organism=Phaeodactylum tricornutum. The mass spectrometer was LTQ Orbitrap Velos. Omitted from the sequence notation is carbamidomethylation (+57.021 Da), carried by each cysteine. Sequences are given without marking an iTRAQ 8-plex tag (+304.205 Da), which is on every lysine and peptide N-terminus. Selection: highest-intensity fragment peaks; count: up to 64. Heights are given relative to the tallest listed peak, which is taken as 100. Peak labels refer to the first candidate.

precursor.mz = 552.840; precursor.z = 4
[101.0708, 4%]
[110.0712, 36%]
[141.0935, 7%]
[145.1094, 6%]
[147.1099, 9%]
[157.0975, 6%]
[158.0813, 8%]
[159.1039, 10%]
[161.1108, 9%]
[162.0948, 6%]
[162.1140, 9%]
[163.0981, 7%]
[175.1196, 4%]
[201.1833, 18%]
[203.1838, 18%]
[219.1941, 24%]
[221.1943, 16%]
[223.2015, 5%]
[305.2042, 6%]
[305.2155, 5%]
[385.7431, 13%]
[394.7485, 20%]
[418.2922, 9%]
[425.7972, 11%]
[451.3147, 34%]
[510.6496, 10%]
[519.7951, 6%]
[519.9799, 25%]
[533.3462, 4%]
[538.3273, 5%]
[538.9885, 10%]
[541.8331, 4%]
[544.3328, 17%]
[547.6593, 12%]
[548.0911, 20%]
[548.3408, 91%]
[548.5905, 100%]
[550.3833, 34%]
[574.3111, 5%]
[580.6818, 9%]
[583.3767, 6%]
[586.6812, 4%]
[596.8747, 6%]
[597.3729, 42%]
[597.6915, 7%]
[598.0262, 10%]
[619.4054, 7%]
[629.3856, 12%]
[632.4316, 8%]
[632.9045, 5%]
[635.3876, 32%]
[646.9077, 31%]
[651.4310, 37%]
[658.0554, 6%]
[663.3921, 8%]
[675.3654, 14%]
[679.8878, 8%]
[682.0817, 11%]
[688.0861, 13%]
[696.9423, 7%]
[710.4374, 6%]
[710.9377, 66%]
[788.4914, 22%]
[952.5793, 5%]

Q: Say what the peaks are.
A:
101.0708	Imm-Q
110.0712	Imm-H
305.2155	intact tag
385.7431	y4-H2O++
394.7485	y4++
418.2922	b1+
425.7972	b2++
451.3147	y1+
519.9799	b9+++
533.3462	b5++
548.3408	prec-H2O++++
548.5905	prec-NH3++++
550.3833	y2+
586.6812	b11+++
597.3729	b6++
597.6915	y11+++
598.0262	y11+++ 13C
646.9077	b7++
651.4310	y3+
679.8878	y10++
710.9377	b8++
788.4914	y4+

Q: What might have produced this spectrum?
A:
1. LKGTGQVQHTVK, near certain, 99%

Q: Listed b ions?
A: b1, b2, b5, b6, b7, b8, b9 and b11.